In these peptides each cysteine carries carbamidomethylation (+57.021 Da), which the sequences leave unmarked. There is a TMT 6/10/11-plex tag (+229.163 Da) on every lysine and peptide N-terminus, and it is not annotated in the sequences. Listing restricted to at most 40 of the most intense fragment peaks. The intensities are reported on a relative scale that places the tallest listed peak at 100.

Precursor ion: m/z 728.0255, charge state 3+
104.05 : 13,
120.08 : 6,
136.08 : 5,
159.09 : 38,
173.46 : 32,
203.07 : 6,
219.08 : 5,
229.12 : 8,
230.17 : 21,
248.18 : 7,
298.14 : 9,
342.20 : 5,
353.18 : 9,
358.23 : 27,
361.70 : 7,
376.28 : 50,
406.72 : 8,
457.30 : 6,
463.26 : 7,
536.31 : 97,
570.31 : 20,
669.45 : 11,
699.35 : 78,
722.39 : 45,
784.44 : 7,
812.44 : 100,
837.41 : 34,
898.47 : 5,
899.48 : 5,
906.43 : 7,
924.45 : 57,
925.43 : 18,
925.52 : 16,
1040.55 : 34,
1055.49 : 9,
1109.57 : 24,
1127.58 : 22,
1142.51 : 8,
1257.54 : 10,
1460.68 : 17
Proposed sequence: QPDELLDSMSDWCK (0.99)
Chemical formula: C88[13C]8H150N20[15N]2O31S2 | Calculated monoisotopic mass: 2181.0488 Da | Protein: Oligoribonuclease, mitochondrial (REXO2, Q9Y3B8) | Location: 85-98 | Stretches of unproven order: P2-D3
Fragment ions: 376.28 (y1), 536.31 (y2), 722.39 (y3), 361.70 (y3²⁺), 837.41 (y4), 924.45 (y5), 1055.49 (y6), 1142.51 (y7), 1257.54 (y8), 358.23 (b1), 570.31 (b3), 699.35 (b4), 812.44 (b5), 925.52 (b6), 1040.55 (b7), 1127.58 (b8), 1460.68 (b11), 353.18 (y3-NH3²⁺), 906.43 (y5-H2O), 1109.57 (b8-H2O), 784.44 (a5), 203.07 (internal DS), 219.08 (internal SM), 229.12 (internal LD), 342.20 (internal LLD), 104.05 (Imm-M), 159.09 (Imm-W), 230.17 (intact tag)

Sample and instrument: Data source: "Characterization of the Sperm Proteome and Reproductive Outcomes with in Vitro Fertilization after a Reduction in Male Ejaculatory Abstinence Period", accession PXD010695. Taxonomy: Homo sapiens. Recorded for this sample: material: sperm from semen; clinical group: normal. The protease here was trypsin. Acquisition: HCD on Orbitrap Fusion.